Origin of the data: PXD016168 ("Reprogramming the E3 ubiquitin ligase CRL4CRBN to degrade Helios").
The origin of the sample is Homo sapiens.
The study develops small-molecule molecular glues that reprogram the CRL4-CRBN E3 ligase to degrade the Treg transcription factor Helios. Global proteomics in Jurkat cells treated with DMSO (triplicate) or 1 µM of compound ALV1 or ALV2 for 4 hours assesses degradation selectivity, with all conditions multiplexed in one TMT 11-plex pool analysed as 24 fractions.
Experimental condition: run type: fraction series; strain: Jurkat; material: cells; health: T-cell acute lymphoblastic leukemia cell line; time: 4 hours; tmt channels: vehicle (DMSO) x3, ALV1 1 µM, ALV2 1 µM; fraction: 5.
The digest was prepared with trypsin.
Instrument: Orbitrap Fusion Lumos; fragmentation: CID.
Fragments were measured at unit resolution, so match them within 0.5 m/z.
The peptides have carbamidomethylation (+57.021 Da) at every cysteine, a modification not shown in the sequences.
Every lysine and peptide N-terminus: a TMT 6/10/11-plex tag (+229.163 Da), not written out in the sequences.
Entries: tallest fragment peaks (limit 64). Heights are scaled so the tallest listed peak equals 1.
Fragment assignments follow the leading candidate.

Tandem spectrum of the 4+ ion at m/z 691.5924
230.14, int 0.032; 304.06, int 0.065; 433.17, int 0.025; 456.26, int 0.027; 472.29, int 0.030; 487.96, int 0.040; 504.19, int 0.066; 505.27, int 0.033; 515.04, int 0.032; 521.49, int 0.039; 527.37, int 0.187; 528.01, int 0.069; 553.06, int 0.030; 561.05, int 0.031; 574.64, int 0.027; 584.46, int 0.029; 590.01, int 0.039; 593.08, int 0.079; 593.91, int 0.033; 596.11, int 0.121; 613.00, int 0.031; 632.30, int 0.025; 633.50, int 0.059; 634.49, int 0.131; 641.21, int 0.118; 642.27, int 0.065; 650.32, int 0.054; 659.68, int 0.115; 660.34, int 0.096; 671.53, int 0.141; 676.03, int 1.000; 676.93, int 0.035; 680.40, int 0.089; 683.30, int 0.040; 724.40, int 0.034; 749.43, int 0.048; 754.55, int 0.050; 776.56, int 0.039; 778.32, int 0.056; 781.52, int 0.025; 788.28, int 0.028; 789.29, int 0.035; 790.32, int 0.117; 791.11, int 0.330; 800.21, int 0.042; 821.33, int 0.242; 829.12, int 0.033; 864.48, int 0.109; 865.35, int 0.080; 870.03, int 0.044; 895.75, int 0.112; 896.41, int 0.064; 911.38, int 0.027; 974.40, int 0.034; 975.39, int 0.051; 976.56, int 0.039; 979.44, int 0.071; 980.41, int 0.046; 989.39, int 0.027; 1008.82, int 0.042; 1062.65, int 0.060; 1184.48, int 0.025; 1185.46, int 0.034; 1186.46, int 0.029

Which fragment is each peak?
| m/z | ion |
|---|---|
| 304.06 | y2+ +ER |
| 433.17 | y3+ +E |
| 504.19 | y4+ +A |
| 641.21 | y5+ +H |
| 788.28 | y6+ +M(ox) |
| 974.40 | y7+ +W |
| 1184.48 | y9+ +PI |
| 650.32 | b4+ |
| 749.43 | b5+ +V |
| 864.48 | b6+ +D |
| 979.44 | b7+ +D |
| 790.32 | b10++ +ENK |
| 895.75 | b12++ +PI |
| 632.30 | b4-H2O+ |
| 642.27 | y5+ isotope |
| 980.41 | b7+ isotope |

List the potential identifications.
EFGSVDDENKPIWM(ox)HAEER
Posterior probability: 99%

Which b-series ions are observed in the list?
b4, b5, b6, b7, b10 and b12.

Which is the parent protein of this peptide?
Kinesin light chain 1 (KLC1, Q07866), residues 415 to 433.

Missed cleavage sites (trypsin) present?
No missed cleavages.